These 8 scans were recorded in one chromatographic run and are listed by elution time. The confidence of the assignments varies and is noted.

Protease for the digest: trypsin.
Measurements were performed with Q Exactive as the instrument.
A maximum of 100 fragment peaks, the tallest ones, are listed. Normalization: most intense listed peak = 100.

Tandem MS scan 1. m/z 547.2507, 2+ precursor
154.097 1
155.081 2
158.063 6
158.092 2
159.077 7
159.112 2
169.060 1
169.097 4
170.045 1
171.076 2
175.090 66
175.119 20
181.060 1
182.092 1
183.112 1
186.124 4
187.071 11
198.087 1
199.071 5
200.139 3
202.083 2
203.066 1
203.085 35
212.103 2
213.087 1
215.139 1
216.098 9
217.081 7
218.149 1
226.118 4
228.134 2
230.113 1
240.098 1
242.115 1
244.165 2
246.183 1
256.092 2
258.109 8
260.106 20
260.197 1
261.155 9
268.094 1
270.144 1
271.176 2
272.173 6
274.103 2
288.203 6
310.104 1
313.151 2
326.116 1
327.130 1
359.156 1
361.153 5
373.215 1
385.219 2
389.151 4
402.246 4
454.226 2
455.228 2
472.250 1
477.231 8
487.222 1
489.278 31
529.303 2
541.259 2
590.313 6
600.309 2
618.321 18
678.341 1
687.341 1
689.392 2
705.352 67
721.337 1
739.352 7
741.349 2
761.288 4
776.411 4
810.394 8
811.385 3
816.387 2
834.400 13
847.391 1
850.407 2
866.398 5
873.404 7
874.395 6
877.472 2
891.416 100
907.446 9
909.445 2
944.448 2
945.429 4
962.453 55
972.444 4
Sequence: unknown

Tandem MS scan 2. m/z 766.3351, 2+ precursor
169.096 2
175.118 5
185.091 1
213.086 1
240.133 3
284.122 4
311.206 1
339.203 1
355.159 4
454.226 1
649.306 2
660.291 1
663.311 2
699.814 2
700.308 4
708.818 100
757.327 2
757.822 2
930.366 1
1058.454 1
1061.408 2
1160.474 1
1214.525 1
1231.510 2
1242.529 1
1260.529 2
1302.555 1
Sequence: DPAAVMFEINSC(cam)R and a sodium ion in place of a proton (+21.982 Da), position not fixed by the fragments [fairly high, 90%]
Ions assigned: internal PA 169.096, y1 175.118, a2 185.091, b2 213.086, internal PAA 240.133, b3 284.122, internal PAAV 339.203, b4 355.159, b5 454.226, y5 649.306, y11++ 660.291, y12-H2O++ 699.814, y12-NH3++ 700.308, y12++ 708.818, precursor-H2O++ 757.327, precursor-NH3++ 757.822, y7-NH3 930.366, y8-NH3 1061.408, y9-NH3 1160.474, y10-NH3 1231.510, y11-NH3 1302.555

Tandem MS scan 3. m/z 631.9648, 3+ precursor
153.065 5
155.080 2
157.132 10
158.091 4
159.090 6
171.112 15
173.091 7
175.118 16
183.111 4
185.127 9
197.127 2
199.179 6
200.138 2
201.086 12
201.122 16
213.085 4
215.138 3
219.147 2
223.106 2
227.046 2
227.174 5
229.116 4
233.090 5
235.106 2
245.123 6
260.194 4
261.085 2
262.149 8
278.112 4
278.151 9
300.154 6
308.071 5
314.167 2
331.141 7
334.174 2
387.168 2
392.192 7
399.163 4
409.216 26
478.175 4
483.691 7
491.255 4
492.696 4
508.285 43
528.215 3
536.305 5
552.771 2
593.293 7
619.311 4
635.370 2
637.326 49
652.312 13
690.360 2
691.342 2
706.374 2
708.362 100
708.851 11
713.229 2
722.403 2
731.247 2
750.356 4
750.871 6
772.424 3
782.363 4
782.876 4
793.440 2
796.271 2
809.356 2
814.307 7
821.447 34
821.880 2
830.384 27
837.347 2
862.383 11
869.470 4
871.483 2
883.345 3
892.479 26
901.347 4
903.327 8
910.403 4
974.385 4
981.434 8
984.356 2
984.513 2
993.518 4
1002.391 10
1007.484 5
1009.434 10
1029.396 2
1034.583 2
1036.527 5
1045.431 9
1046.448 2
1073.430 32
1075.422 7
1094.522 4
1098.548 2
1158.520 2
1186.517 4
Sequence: unassigned

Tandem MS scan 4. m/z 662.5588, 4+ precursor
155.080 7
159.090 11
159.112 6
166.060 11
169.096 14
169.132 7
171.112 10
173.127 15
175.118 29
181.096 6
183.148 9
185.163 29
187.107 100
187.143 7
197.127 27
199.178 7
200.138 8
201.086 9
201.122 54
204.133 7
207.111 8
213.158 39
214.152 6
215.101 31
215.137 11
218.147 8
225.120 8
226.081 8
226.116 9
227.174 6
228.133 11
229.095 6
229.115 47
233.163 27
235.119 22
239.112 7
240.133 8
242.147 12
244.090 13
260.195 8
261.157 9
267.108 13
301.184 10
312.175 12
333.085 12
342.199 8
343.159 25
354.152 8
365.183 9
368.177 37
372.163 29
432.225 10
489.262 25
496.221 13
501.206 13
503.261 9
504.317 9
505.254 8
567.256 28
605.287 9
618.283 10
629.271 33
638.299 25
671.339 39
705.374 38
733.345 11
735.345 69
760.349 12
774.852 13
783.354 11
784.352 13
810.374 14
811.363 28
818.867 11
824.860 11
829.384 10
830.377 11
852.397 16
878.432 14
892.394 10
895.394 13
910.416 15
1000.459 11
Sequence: AYHEQLSVAEITNSAFEPASMMAK plus a sodium ion in place of a proton (+21.982 Da), site not determined [low, 40%]
Ions assigned: y2-H2O 200.138, y2-NH3 201.122, a2 207.111, y2 218.147, b3-H2O 354.152, y7++ 368.177, b3 372.163, b4 501.206, y5 567.256, y6 638.299, y7 735.345, b14-NH3++ 774.852, b14++ 783.354, b7-H2O 811.363, b15++ 818.867, y15++ 824.860, b7 829.384

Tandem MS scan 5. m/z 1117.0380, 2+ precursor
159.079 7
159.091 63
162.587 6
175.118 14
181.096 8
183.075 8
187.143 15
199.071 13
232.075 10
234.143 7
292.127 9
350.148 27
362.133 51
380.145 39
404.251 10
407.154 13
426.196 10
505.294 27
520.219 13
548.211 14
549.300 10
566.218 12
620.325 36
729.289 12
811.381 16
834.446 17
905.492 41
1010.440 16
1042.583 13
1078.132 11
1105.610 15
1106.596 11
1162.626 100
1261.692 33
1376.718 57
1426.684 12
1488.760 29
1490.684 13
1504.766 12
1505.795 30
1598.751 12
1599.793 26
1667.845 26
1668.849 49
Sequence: no reliable match

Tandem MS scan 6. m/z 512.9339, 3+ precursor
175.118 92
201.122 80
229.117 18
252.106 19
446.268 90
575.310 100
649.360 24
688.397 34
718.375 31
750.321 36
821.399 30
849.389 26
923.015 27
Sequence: TGEEPLTVLESAIR and a sodium ion in place of a proton (+21.982 Da), position not fixed by the fragments [low, 40%]
Ions assigned: y1 175.118, internal TV 201.122, y4 446.268, y5 575.310, y6 688.397, y13++ 718.375, b7 750.321, a8 821.399, b8 849.389

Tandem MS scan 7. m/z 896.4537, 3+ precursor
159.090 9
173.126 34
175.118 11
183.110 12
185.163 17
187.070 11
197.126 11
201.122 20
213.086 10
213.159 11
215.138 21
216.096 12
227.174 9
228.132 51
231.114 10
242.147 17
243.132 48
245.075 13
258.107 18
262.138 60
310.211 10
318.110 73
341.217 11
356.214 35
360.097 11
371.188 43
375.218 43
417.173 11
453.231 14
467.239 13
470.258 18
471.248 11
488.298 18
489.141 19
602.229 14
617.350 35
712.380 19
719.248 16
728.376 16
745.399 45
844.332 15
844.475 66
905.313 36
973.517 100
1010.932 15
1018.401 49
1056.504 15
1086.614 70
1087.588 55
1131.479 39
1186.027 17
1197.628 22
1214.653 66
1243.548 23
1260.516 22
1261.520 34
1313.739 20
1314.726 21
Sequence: ADMVDDEELLELVQLEVQELLDK via the M+1 peak [high, 99%]
Ions assigned: internal LV-CO 185.163, b2 187.070, internal LV 213.159, internal EL-CO 215.138, internal LL 227.174, internal VQ 228.132, internal MV 231.114, internal QL 242.147, internal EL 243.132, internal DE 245.075, internal QE 258.107, y2 262.138, b3 318.110, internal LVQ 341.217, internal ELL 356.214, internal QLE 371.188, y3 375.218, b4 417.173, internal ELVQ 470.258, y4 488.298, internal DDEE 489.141, y5 617.350, y6-NH3 728.376, y6 745.399, y7 844.475, b8 905.313, y8 973.517, b9 1018.401, y9 1086.614, b10 1131.479, y10-NH3 1197.628, y10 1214.653, b11 1260.516, b11 isotope 1261.520, y11 1313.739

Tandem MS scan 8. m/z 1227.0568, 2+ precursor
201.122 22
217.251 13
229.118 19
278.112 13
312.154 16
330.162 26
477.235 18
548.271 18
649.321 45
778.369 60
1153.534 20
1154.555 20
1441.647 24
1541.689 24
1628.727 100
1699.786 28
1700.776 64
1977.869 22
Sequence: unidentified